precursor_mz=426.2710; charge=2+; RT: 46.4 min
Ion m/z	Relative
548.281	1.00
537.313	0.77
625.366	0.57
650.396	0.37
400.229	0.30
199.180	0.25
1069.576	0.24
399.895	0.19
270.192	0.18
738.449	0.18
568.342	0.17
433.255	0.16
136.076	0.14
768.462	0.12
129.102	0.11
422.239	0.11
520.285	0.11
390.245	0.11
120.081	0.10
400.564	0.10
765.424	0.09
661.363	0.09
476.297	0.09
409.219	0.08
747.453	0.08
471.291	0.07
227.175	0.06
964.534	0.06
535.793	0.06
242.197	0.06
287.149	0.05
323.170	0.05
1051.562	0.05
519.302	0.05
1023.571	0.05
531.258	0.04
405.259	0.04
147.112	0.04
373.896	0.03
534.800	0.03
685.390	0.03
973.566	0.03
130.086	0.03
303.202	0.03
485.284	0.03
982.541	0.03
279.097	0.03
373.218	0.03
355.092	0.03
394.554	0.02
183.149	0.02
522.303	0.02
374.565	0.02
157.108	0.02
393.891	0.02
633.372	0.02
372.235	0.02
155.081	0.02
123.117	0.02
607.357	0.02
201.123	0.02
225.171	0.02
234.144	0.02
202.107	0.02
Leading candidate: ILGPPAVGK (secure, 99%)
Chemical formula: C40H70N10O10
Mass error: -0.2 ppm
Intensity explained: 21%
Backbone bonds with an ion: 6 of 8
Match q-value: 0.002
Protein match: Adenylate kinase 7 (AK7, Q96M32)
Peak assignments: y7 = 625.366, a2 = 199.180, y8 = 738.449, y6 = 568.342, y1-H2O = 129.102, y5 = 471.291, b2 = 227.175, y1 = 147.112, y1-NH3 = 130.086, y3 = 303.202

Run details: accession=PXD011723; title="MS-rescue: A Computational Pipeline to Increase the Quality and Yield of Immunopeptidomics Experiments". The sample material stems from Homo sapiens. The sample: strain: Jurkat; material: cells; health: T-cell acute lymphoblastic leukemia; treatment: lysis with sodium deoxycholate; dose: 0.25% (w/v); extract: HLA class I immunoprecipitation (W6/32); fraction: pooled even fractions. Note that the peptides were measured with no protease digestion. These spectra were measured on Orbitrap Fusion Lumos.